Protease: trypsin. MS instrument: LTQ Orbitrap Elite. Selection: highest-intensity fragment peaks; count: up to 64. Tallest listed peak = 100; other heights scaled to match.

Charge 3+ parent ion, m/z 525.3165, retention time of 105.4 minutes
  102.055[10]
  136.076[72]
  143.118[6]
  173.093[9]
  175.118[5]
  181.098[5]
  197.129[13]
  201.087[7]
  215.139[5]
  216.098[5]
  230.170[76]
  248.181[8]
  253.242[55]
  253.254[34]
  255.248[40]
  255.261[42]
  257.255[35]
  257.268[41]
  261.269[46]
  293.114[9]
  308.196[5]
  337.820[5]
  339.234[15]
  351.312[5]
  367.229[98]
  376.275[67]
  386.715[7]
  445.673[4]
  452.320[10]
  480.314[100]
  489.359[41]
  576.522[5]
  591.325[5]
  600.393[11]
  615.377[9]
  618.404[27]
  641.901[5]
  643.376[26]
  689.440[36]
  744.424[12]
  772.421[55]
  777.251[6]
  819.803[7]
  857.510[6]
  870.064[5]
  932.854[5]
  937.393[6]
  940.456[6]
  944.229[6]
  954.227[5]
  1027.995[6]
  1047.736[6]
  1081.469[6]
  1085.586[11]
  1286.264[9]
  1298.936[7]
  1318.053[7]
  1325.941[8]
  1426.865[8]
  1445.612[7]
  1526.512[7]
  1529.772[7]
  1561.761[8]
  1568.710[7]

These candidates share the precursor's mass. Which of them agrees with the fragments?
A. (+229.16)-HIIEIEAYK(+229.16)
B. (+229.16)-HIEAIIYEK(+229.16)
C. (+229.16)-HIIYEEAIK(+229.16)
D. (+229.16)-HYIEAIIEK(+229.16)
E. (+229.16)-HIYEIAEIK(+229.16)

(+229.16)-HIYEIAEIK(+229.16), listed as E.

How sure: 99%
What each peak is:
102.055  immonium E
136.076  immonium Y
173.093  internal AE-CO
201.087  internal AE
230.170  tag ion
293.114  internal YE
339.234  a1
367.229  b1
376.275  y1
386.715  b4 2+
452.320  a2
480.314  b2
489.359  y2
600.393  y3-H2O
615.377  a3
618.404  y3
643.376  b3
689.440  y4
744.424  a4
772.421  b4
1085.586  b7